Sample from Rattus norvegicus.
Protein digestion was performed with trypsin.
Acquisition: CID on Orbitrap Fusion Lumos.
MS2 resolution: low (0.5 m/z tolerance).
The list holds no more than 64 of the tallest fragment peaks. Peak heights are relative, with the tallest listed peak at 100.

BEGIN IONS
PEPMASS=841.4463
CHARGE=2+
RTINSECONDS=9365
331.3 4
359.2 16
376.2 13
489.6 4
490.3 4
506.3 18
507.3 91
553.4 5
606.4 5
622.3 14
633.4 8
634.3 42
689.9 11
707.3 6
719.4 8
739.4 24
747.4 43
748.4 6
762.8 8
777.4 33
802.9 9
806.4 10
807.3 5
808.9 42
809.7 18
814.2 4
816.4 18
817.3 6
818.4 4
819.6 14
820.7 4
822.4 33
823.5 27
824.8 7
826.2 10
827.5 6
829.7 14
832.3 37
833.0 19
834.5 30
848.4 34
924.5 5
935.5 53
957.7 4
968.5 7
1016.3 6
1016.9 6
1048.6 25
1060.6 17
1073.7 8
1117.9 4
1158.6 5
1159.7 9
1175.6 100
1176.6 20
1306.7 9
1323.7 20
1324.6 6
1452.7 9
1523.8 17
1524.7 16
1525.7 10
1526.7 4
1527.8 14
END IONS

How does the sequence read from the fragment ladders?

Precursor: m/z 841.4463; charge: 2+; neutral mass: 1680.878 Da.

Reading from the C-terminal end, the y series starts at water plus a proton (19.018):
y1 376.2: +357.2 = K(+229.16)
y2 507.3: +131.1 = M
y3 622.3: +115.0 = D
y5 848.4: +226.1 = a gap that fits E + P, or L/I + L/I (order open)
y6 935.5: +87.1 = S
y7 1048.6: +113.1 = L/I
y8 1176.6: +128.0 = Q
y9 1323.7: +147.1 = F
End of the y ladder to MH+: 358.2 = E with the terminal +229.16

b ladder as read from the N-terminus, with a proton (1.007) as the base:
b1 359.2: +358.2 = E with the terminal +229.16
b2 506.3: +147.1 = F
b3 634.3: +128.0 = Q
b4 747.4: +113.1 = L/I
b5 834.5: +87.1 = S
b7 1060.6: +226.1 = a gap that fits E + P, or L/I + L/I (order open)
b8 1175.6: +115.0 = D
MH+ minus water minus the last b ion: 488.3 = a gap that fits K(+229.16) + M (order open)

So far the sequence reads (+229.16)-EFQLS{226.1}DMK(+229.16), with masses in place of the unread parts. L is written for L/I.

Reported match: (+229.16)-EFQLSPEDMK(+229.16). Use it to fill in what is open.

PE weighs 226.095, for the gap of 226.1.
The whole peptide comes to 1680.880 Da, against 1680.878 measured.

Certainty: confident, 99%
Ions assigned:
331.3  a1
359.2  b1
376.2  y1
490.3  y2-NH3
506.3  b2
507.3  y2
606.4  a3
622.3  y3
634.3  b3
719.4  a4
747.4  b4
748.4  b4 M+1
816.4  b5-H2O
832.3  parent-H2O^2
834.5  b5
848.4  y5
935.5  y6
1048.6  y7
1060.6  b7
1159.7  y8-NH3
1175.6  b8
1176.6  y8
1306.7  b9 or y9-NH3
1323.7  y9
1324.6  y9 M+1